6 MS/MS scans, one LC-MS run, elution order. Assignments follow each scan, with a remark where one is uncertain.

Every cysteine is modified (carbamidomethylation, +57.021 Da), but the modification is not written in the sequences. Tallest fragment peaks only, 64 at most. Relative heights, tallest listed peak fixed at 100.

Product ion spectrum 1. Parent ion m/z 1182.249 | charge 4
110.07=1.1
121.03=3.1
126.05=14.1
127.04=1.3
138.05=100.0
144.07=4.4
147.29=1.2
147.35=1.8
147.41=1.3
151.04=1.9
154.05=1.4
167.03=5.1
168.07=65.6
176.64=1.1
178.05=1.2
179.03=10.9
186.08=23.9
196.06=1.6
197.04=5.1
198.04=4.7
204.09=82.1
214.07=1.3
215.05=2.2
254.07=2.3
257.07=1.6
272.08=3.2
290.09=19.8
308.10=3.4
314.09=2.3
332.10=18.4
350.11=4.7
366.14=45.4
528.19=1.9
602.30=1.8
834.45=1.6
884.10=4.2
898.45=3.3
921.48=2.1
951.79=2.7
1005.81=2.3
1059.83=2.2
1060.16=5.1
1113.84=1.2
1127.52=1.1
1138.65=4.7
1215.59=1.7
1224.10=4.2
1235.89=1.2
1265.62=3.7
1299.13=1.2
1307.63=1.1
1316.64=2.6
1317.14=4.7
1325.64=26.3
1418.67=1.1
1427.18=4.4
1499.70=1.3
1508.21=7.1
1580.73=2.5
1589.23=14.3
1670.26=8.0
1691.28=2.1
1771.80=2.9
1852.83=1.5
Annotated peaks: none made
ID: unassigned

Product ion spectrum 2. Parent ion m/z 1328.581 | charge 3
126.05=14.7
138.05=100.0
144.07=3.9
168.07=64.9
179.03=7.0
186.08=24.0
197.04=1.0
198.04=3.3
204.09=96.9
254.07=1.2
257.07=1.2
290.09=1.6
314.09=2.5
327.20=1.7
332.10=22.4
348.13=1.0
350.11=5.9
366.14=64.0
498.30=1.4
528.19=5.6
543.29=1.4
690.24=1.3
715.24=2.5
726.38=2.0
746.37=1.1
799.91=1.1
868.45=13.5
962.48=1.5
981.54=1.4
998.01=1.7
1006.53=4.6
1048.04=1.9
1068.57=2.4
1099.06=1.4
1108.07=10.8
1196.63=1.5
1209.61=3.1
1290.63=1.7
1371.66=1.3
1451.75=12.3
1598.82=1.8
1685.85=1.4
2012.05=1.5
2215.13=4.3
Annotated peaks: 498.30 y4; 868.45 y8; 981.54 y9; 1068.57 y10; 1196.63 y11; 1451.75 y14; 726.38 y14++; 1598.82 y15; 799.91 y15++; 1685.85 y16; 327.20 b3; 543.29 b5-H2O; 138.05 oxonium HexNAc fragment; 144.07 oxonium HexNAc fragment; 168.07 oxonium HexNAc-2H2O; 186.08 oxonium HexNAc-H2O; 204.09 oxonium HexNAc; 366.14 oxonium HexHexNAc; 528.19 oxonium Hex2HexNAc; 1006.53 Y0++; 1108.07 Y1++; 1209.61 Y2++; 1290.63 Y3++; 1371.66 Y4++; 2012.05 Y0; 2215.13 Y1
ID: VNLSFPSAQSLPASDTHLK plus an N-glycan near 1972 Da; its composition is open - fairly high

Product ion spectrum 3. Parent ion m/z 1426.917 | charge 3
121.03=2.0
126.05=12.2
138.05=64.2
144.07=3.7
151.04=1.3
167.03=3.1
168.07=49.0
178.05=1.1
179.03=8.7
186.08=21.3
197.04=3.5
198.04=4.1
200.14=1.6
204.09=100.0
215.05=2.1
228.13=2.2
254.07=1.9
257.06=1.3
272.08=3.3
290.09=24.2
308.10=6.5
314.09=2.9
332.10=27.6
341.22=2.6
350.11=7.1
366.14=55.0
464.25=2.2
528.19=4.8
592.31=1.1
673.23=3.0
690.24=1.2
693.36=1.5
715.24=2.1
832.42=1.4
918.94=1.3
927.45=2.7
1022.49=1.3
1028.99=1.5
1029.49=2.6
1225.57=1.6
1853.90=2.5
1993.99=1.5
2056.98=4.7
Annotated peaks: 464.25 y4; 592.31 y5; 693.36 y6; 1022.49 y9; 228.13 b2; 341.22 b3; 832.42 b7; 200.14 a2; 138.05 oxonium HexNAc fragment; 144.07 oxonium HexNAc fragment; 168.07 oxonium HexNAc-2H2O; 186.08 oxonium HexNAc-H2O; 204.09 oxonium HexNAc; 366.14 oxonium HexHexNAc; 528.19 oxonium Hex2HexNAc; 927.45 Y0++; 1028.99 Y1++; 1853.90 Y0; 2056.98 Y1; 1029.49 Y1++ M+1
ID: NLINDYVSNQTQGM[+15.9949]IK with an N-glycan of about 2425 Da, composition not settled - fairly high

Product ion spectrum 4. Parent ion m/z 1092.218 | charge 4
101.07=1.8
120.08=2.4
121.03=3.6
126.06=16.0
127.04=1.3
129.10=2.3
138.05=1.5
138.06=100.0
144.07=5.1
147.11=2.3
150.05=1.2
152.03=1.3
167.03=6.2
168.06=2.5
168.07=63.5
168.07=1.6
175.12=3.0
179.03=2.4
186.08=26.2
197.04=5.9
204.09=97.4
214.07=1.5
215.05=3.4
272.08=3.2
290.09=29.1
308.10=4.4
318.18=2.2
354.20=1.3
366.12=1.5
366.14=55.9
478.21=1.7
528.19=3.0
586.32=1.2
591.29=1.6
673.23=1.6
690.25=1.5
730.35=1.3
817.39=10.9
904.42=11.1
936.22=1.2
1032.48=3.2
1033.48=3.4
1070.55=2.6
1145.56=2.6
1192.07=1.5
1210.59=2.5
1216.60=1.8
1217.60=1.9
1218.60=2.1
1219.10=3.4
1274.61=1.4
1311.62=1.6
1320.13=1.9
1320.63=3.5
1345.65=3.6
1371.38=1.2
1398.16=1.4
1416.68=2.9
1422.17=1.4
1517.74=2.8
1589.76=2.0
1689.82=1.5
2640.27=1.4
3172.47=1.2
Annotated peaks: 147.11 y1; 318.18 y3; 478.21 y4; 591.29 y5; 817.39 y7; 904.42 y8; 1032.48 y9; 1145.56 y10; 1216.60 y11; 1345.65 y12; 1416.68 y13; 1517.74 y14; 1689.82 y16; 129.10 y1-H2O; 730.35 b7-NH3; 138.06 oxonium HexNAc fragment; 144.07 oxonium HexNAc fragment; 168.07 oxonium HexNAc-2H2O; 186.08 oxonium HexNAc-H2O; 204.09 oxonium HexNAc; 290.09 oxonium NeuGc-H2O; 308.10 oxonium NeuGc; 366.14 oxonium HexHexNAc; 528.19 oxonium Hex2HexNAc; 1218.60 Y0++; 1320.13 Y1++; 101.07 imm Q; 120.08 imm F; 1033.48 y9 M+1; 1217.60 y11 M+1; 1219.10 Y0++ M+1; 1320.63 Y1++ M+1
ID: SLGEVN[+1929.6719]FTATAEALQSPELCGNK - fairly high
Mods: an N-glycan of composition HexNAc4Hex5NeuGc1 on N6 | Bonds covered: 13 of 22 | From protein: Pregnancy zone protein (Pzp, Q61838) | Position in protein: 876-898

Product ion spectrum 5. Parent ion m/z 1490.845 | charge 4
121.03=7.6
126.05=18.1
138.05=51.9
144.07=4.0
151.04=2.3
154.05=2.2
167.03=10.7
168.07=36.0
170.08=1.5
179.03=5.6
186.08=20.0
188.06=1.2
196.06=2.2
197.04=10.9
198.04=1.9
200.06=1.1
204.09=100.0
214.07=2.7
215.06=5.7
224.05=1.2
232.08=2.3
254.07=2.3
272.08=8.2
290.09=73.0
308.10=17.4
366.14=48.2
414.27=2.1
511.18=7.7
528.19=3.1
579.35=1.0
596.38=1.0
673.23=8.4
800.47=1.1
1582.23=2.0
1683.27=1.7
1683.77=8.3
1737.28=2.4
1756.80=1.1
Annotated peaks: none made
ID: unknown

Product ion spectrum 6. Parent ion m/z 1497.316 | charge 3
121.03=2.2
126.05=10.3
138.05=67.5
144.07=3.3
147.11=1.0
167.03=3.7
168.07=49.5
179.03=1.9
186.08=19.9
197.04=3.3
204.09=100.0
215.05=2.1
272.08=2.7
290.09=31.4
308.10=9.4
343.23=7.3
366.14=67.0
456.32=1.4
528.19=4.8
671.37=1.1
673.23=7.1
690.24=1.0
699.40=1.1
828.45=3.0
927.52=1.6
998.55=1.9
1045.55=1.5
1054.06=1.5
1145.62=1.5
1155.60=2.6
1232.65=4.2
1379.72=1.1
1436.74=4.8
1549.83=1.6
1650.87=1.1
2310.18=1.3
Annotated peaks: 147.11 y1; 343.23 y3; 456.32 y4; 699.40 y6; 828.45 y7; 927.52 y8; 998.55 y9; 1145.62 y10; 1232.65 y11; 1379.72 y12; 1436.74 y13; 1549.83 y14; 1650.87 y15; 671.37 b6; 138.05 oxonium HexNAc fragment; 144.07 oxonium HexNAc fragment; 168.07 oxonium HexNAc-2H2O; 186.08 oxonium HexNAc-H2O; 204.09 oxonium HexNAc; 290.09 oxonium NeuGc-H2O; 308.10 oxonium NeuGc; 366.14 oxonium HexHexNAc; 528.19 oxonium Hex2HexNAc; 1054.06 Y0++; 1155.60 Y1++; 2310.18 Y1
ID: LTNQTLGFSFAVEQDIPVK with an N-glycan of about 2383 Da, composition not settled - fairly high

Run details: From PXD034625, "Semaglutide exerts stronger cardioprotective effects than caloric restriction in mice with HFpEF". The sample was prepared from Mus musculus. Recorded for this sample: material: blood plasma. Enzymatic digestion was performed using trypsin. Fragmentation was done with HCD.